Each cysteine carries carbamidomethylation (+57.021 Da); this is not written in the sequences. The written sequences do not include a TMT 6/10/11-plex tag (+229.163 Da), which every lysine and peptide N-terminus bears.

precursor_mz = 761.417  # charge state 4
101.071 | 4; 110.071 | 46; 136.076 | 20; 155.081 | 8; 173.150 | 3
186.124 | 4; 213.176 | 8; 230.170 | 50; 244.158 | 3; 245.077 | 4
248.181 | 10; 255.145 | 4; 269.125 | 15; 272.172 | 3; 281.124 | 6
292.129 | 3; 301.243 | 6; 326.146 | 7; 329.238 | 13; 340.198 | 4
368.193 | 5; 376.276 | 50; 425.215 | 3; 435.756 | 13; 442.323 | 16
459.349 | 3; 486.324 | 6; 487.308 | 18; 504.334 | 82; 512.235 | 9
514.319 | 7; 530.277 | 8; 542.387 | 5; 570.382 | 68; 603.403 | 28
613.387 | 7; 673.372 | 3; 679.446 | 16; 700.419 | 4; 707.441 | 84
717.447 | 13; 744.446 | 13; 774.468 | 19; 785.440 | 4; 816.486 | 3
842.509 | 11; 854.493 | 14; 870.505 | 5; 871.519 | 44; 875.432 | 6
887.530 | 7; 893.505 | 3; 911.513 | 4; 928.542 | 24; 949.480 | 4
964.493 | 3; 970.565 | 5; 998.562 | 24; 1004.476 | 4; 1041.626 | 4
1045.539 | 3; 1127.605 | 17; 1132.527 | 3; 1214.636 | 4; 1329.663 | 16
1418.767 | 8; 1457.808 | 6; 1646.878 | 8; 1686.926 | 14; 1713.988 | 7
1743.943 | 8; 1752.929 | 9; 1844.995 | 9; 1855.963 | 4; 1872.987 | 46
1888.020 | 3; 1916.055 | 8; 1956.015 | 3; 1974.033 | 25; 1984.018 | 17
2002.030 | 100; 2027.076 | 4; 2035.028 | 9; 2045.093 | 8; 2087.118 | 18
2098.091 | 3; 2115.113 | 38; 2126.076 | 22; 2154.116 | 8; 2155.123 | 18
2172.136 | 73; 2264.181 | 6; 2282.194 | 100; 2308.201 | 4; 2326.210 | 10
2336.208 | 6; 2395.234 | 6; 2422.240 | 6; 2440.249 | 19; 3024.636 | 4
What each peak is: 376.276 y(1) +K; 504.334 y(2) +Q; 603.403 y(3) +V; 717.447 y(4) +N; 774.468 y(5) +G; 871.519 y(6) +P; 928.542 y(7) +G; 1041.626 y(8) +L; 1713.988 y(12); 1916.055 y(14) +SD; 2045.093 y(15) +E; 2336.208 y(17) +YQ; 329.238 b(1) +V; 442.323 b(2) +L; 570.382 b(3) +Q; 707.441 b(4) +H; 870.505 b(5) +Y; 435.756 b(5)^2; 998.562 b(6) +Q; 1127.605 b(7) +E; 1214.636 b(8) +S; 1329.663 b(9) +D; 1686.926 b(10) +K; 1743.943 b(11) +G; 1872.987 b(12) +E; 2002.030 b(13) +E; 2115.113 b(14) +L; 2172.136 b(15) +G; 2326.210 b(17) +PG; 2440.249 b(18) +N; 486.324 y(2)-18; 487.308 y(2)-17; 244.158 y(2)-17^2; 700.419 y(4)-17; 854.493 y(6)-17; 911.513 y(7)-17; 2027.076 y(15)-18; 1855.963 b(12)-17; 1984.018 b(13)-18; 2098.091 b(14)-17; 2154.116 b(15)-18; 2155.123 b(15)-17; 2308.201 b(17)-18; 2422.240 b(18)-18; 301.243 a(1); 542.387 a(3); 679.446 a(4); 842.509 a(5); 970.565 a(6); 1844.995 a(12); 1974.033 a(13); 2087.118 a(14); 155.081 GP internal; 269.125 PGN internal; 292.129 YQ internal; 326.146 GPGN internal; 368.193 PGNV internal; 673.372 KGEE internal; 101.071 imm(Q); 110.071 imm(H); 136.076 imm(Y); 230.170 whole tag
Possible identities:
* VLQHYQESDKGEELGPGNVQK, 0.99
Theoretical neutral mass: 3041.6390 Da; Intensity explained: 79%; Bonds covered: 20 of 20; Species: Homo sapiens

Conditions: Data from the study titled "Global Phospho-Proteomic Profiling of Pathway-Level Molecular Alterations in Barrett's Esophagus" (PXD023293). The sample was prepared from Homo sapiens. The sample: material: esophageal biopsy; multiplexed: Barrett's esophagus, paired adjacent normal and non-Barrett's control biopsies. Protein cleavage by trypsin. Which instrument? Q Exactive HF-X. Peaks come from MaxQuant's processed lists, in which most multiply charged fragments are given as 1+.